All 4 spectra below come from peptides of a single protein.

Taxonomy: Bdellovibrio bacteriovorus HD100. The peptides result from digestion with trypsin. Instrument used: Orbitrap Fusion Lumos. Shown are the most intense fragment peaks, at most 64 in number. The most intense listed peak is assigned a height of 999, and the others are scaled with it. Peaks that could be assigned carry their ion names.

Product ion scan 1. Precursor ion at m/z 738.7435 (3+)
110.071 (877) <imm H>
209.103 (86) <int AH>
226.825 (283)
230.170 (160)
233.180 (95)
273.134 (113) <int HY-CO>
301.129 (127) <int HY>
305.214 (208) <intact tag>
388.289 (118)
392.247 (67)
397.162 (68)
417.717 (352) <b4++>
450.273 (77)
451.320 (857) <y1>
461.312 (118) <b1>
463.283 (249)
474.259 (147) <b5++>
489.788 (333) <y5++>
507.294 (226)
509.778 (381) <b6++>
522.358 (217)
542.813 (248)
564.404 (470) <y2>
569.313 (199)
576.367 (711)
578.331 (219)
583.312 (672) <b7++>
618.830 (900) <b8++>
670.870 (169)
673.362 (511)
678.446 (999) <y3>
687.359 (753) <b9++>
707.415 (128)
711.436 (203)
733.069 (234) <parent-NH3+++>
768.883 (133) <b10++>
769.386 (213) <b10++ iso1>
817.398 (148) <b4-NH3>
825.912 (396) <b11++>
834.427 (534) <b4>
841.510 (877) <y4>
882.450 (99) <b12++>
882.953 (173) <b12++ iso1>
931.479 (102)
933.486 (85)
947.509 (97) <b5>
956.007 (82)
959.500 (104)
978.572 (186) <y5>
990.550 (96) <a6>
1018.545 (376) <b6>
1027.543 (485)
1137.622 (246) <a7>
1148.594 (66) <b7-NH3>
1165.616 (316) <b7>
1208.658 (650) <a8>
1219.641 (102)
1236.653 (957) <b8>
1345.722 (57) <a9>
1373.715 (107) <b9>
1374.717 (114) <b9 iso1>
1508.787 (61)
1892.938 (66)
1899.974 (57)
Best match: (tmtpro)-REEDLAFAHYNLK(tmtpro)
How sure: 0.99

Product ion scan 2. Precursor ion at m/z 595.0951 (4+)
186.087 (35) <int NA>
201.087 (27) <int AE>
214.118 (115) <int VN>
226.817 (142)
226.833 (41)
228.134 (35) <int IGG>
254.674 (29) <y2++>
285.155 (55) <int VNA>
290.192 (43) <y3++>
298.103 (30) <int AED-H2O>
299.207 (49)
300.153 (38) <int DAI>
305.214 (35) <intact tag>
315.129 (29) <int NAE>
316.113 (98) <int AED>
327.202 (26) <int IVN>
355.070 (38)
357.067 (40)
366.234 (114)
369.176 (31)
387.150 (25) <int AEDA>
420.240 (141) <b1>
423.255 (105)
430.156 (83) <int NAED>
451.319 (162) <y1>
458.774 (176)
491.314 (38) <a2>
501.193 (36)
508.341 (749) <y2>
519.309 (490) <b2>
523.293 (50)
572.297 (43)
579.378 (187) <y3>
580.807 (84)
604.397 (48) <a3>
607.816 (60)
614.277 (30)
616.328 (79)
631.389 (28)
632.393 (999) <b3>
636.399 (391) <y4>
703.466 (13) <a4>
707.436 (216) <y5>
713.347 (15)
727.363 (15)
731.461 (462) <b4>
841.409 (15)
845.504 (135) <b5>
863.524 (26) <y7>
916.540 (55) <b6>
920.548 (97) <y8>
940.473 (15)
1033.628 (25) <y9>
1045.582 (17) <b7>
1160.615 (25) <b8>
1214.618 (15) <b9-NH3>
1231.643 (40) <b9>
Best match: (tmtpro)-DVIVNAEDAIIGGVAGAGK(tmtpro)
How sure: 0.99

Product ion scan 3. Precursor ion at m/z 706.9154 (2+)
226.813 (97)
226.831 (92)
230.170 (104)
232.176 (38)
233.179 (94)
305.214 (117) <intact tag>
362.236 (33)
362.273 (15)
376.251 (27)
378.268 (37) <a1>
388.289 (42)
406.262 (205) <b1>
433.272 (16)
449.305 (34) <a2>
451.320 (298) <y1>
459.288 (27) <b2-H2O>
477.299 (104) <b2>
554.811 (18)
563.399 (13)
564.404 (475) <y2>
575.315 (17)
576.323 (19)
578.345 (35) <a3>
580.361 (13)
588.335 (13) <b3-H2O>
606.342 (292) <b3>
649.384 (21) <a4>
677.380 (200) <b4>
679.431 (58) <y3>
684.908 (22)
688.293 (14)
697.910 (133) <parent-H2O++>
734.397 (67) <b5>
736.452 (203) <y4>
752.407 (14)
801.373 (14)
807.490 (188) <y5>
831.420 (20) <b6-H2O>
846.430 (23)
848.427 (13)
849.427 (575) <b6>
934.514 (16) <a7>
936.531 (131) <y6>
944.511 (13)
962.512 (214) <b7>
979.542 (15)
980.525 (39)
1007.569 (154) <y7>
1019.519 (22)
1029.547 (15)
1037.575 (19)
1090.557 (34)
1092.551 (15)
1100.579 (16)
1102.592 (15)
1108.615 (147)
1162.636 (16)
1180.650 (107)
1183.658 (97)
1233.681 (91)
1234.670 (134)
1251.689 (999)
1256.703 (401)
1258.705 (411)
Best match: (tmtpro)-TAEAGDLK(tmtpro)
How sure: 0.99

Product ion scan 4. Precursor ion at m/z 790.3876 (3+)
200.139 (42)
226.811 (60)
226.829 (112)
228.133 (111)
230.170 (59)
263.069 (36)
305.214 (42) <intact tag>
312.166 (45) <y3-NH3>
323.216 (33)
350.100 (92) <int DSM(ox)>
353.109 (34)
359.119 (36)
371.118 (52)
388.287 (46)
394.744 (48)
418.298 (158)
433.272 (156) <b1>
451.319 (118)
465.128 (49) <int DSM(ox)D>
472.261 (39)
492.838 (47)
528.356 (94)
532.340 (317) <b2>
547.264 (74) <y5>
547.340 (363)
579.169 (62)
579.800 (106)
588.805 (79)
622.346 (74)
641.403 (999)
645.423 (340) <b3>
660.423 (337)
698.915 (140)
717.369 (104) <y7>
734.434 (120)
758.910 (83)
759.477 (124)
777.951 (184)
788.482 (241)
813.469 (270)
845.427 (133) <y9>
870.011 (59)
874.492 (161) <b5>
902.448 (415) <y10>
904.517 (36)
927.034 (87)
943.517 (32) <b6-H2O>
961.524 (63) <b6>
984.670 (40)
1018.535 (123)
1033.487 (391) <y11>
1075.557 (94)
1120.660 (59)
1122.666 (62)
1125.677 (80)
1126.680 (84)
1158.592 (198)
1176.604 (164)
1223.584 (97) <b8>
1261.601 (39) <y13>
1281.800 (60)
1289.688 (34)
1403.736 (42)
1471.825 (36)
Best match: (tmtpro)-QVINDSM(ox)DIMGGAGISMGPR
How sure: 0.99

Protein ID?
Acyl-coenzyme A dehydrogenase (Bd2174, Q6ML47).

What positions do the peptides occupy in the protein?
DVIVNAEDAIIGGVAGAGK (352-370), QVINDSMDIMGGAGISMGPR (470-489), TAEAGDLK (535-542), REEDLAFAHYNLK (644-656).

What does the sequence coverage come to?
7%, that is 60 of 816 residues.